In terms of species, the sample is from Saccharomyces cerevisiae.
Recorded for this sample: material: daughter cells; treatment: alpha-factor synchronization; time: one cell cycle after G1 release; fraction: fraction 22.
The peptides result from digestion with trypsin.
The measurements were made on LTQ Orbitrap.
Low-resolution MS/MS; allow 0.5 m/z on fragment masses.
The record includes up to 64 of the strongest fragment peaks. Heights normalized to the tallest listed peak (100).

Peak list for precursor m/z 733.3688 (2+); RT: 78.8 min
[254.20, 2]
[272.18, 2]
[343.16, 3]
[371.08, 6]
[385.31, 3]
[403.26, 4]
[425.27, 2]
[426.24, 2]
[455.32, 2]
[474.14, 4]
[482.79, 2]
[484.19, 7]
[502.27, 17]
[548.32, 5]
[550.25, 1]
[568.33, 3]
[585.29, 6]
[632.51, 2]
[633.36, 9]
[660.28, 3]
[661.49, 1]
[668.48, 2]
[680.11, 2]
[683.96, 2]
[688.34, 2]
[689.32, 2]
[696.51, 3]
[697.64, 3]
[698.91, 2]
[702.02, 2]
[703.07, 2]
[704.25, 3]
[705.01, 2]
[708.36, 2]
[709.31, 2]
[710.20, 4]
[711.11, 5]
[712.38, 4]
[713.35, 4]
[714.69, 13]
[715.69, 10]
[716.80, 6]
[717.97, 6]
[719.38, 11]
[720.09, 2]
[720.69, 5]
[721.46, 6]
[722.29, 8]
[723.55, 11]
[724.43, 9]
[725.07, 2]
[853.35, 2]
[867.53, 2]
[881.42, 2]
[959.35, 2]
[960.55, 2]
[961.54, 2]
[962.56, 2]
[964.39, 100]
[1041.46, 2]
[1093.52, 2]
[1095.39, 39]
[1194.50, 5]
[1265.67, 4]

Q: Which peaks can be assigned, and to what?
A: 704.25 [y5] | 867.53 [y6] | 964.39 [y7] | 1095.39 [y8] | 548.32 [y8++] | 1194.50 [y9] | 1265.67 [y10] | 633.36 [y10++] | 371.08 [b4] | 502.27 [b5] | 254.20 [b3-H2O] | 484.19 [b5-H2O] | 343.16 [a4]

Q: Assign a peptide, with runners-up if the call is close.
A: VTAVMPYLC[Carbamidomethyl]YSR[Label:13C(6)]
Posterior probability: 99%
Lower-ranked matches: -